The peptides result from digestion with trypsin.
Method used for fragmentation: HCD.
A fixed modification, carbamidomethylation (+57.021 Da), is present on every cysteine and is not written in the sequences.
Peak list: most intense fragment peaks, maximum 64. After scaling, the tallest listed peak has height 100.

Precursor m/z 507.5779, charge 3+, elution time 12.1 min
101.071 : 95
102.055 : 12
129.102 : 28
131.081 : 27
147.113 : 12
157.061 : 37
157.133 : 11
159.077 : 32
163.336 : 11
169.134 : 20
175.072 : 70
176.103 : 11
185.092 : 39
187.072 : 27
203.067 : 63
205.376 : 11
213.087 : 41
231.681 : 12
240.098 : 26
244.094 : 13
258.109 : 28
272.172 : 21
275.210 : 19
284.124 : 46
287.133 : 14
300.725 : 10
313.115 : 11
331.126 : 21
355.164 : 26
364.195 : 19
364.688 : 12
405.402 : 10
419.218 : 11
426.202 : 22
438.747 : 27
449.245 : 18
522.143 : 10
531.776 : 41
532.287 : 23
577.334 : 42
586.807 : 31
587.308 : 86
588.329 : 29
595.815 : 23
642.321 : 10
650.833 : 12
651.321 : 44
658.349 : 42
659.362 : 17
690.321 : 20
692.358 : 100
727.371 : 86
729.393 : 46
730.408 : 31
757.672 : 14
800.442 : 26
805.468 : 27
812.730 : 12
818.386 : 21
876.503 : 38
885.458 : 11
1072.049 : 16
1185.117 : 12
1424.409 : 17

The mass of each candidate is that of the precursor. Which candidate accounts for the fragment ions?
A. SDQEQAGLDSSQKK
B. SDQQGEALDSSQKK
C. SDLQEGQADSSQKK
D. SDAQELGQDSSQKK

B (SDQQGEALDSSQKK). Matched b and y ions per candidate: 7 for A, 9 for B, 5 for C and 5 for D.

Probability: 0.99
Labelled peaks:
101.071 → imm Q
102.055 → imm E
129.102 → y1-H2O
147.113 → y1
175.072 → a2
203.067 → b2
240.098 → internal-GEA-H2O
258.109 → internal-GEA
275.210 → y2
313.115 → b3-H2O
331.126 → b3
438.747 → y8²⁺
531.776 → y10²⁺
577.334 → y5
586.807 → y11-H2O²⁺
595.815 → y11²⁺
650.833 → y12-H2O²⁺
651.321 → y12-NH3²⁺
692.358 → y6
Another precursor seems to contribute: DPAAAPATGNK/2 at m/z 506.76, with b2 213.087, b3 284.124, b4 355.164, b5 426.202, y8 729.393